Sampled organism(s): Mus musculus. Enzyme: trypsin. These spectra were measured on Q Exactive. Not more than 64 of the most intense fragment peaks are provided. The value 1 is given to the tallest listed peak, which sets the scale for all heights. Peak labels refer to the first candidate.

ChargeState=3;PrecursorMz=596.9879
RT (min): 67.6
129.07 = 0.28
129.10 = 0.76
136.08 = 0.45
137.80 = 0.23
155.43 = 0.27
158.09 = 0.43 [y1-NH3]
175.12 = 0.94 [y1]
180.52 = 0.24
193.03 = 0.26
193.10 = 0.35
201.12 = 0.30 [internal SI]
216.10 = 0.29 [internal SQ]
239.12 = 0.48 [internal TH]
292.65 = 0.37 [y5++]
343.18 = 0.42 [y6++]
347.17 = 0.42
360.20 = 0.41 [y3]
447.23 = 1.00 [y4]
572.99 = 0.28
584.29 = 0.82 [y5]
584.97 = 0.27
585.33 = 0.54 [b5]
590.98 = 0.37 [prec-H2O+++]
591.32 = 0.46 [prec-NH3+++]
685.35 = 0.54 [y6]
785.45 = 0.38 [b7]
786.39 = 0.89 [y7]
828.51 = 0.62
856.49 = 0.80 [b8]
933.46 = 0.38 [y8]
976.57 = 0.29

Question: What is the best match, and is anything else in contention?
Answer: LREVSISAFTTHSQGR
P(correct): 99%

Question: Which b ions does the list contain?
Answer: b5, b7 and b8.

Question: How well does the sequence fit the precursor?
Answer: With a calculated m/z of 596.9832, the error comes to +7.8 ppm.

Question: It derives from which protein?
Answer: Tsukushi (Tsku, Q8CBR6), residues 144 to 159.

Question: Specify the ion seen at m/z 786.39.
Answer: At m/z 786.39 the ion is y7, which denotes the last 7 residues (TTHSQGR), charge 1+.